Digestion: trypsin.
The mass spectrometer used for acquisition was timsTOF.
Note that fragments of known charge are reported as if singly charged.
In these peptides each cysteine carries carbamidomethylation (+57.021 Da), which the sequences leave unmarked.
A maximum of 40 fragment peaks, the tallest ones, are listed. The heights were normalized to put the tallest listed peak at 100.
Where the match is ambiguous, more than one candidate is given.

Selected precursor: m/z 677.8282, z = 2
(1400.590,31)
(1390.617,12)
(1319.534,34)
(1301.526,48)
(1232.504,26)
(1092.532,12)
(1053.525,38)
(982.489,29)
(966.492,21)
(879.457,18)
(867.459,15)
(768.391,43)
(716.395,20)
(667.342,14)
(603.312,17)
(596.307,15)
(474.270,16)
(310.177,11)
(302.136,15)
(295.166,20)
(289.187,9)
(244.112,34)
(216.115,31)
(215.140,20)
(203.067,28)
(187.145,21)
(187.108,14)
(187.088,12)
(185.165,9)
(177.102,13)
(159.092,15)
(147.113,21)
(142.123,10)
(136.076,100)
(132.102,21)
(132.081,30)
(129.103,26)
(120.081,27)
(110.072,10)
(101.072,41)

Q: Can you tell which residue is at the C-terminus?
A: That is lysine (K).

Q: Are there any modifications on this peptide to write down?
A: No, nothing to report.

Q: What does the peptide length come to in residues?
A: The peptide is 13 residues long.

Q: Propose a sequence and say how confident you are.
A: SDVSSYLEGQAAK (very high)

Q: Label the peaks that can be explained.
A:
- y1, 147.113
- y3, 289.187
- y5, 474.270
- y6, 603.312
- y7, 716.395
- y8, 879.457
- y9, 966.492
- y10, 1053.525
- b2, 203.067
- b3, 302.136
- y1-H2O, 129.103
- imm(Q), 101.072
- imm(Y), 136.076

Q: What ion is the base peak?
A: Assignment for m/z 136.076: imm(Y), i.e. the immonium ion of tyrosine.

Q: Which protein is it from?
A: Pro-glucagon (Gcg, P55095), residues 105 to 117.

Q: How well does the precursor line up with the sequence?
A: Theoretical m/z 677.8279; mass error +0.5 ppm.